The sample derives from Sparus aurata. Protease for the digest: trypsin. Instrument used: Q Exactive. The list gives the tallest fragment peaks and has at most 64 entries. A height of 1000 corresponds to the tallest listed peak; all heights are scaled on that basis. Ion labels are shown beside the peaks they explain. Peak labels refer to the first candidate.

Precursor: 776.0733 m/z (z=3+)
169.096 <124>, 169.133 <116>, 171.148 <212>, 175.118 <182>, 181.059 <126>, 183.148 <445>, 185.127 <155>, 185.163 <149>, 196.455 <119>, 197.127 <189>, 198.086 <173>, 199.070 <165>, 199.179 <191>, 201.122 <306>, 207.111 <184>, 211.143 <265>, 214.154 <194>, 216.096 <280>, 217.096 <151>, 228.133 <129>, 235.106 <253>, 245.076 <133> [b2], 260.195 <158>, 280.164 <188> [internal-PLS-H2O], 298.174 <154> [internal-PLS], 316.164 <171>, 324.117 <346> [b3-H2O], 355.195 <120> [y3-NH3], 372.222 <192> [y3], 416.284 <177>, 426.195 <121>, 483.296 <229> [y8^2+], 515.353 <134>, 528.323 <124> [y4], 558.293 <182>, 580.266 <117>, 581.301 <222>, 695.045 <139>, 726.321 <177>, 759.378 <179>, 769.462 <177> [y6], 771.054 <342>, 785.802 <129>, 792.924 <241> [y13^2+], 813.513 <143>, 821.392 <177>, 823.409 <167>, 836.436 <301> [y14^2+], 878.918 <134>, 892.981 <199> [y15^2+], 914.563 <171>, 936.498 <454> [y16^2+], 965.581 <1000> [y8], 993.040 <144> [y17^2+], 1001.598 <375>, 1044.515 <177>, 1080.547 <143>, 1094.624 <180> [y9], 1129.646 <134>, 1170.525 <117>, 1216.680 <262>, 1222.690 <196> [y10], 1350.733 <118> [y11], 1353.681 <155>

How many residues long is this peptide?
It contains 20 residues.

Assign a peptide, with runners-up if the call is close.
EDPLSLSFSQQEPVQLRPQK
Chance of being right: 0.99

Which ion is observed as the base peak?
You are looking at y8 at m/z 965.581, which corresponds to the last 8 residues (PVQLRPQK), charge 1+.

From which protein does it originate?
Integrin beta (itgb2, A0A671V9Y0), residues 90 to 109.